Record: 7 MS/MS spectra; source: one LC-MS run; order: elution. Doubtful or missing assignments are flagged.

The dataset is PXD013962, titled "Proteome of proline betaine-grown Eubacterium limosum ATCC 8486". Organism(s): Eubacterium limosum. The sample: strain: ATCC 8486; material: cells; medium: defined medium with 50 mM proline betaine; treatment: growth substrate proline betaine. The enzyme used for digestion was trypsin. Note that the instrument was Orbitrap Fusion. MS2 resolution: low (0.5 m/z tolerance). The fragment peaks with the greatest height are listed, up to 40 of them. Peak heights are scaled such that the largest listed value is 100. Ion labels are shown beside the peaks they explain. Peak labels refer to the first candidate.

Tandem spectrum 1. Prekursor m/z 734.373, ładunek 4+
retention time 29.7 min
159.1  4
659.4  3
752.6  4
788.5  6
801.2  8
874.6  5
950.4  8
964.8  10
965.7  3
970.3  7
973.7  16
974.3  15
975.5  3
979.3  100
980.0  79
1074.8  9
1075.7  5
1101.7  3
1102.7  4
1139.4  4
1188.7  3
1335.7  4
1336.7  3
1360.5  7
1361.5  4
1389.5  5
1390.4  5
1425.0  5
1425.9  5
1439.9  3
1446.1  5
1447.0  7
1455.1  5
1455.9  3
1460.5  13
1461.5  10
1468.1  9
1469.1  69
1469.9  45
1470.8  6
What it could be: unidentified

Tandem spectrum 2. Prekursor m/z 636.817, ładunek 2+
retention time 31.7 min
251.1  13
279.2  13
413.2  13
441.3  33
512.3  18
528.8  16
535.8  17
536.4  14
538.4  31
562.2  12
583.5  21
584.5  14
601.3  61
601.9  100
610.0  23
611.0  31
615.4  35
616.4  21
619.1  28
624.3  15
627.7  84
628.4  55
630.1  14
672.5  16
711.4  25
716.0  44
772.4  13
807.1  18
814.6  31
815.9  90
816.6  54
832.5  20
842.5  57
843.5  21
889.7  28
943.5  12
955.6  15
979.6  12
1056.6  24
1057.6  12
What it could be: unidentified

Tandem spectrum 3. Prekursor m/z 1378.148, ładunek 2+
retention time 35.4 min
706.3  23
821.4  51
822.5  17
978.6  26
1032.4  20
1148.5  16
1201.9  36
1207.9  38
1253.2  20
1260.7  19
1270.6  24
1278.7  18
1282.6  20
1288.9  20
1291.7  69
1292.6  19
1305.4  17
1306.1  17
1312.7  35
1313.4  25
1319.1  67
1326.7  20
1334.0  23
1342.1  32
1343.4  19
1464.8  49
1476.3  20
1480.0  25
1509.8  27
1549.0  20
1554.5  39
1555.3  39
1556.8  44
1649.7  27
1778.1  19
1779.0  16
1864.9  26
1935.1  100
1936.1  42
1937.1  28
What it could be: no peptide assigned

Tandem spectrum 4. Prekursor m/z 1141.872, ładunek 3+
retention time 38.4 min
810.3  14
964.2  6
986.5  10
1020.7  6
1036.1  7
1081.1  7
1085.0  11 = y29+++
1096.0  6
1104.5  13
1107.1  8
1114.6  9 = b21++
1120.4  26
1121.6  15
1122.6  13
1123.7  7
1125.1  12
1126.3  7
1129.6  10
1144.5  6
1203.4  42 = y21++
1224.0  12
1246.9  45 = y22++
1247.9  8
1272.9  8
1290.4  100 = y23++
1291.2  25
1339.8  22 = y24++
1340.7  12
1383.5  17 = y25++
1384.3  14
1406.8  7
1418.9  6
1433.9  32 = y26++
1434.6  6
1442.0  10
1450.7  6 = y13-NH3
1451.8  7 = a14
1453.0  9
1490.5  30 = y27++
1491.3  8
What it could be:
#1 GNC[Carbamidomethyl]ILTSVSSPYSLYNAEIASFTTGDLYDHK	0.60

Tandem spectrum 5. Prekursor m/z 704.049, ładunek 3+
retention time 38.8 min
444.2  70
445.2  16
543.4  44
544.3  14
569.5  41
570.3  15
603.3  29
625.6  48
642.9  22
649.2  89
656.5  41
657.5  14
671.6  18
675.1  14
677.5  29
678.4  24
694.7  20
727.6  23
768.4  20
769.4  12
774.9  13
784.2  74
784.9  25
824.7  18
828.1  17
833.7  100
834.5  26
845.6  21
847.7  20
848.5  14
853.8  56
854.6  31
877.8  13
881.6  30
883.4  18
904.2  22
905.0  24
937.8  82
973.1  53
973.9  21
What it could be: no peptide assigned

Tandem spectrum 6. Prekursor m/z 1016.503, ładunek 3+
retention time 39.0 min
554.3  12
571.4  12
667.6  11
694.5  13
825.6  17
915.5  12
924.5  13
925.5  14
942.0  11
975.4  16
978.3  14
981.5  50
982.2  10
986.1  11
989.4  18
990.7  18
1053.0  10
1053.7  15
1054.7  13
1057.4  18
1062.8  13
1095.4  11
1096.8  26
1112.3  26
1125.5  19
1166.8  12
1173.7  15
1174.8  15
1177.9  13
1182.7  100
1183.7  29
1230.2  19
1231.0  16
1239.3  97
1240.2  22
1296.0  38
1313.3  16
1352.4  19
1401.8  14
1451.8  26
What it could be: unidentified

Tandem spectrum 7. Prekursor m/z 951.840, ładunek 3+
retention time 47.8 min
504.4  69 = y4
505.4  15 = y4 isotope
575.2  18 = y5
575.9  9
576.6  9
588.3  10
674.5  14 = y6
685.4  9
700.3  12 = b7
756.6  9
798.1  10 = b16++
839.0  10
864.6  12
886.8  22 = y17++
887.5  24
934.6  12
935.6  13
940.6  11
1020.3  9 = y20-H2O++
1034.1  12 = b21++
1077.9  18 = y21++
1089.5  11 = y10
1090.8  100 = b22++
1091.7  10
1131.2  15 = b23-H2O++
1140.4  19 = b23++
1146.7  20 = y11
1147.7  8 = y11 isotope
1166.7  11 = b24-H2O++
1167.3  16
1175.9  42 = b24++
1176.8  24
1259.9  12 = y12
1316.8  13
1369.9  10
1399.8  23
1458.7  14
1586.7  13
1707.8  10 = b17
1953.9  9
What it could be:
#1 AVDEGIDPATIINDGLIGGMNIVAPLFK	0.50
#2 AVDEGIDPTAIINDGLIGGMNIVAPLFK	0.40
Another sequence also explains some of the peaks.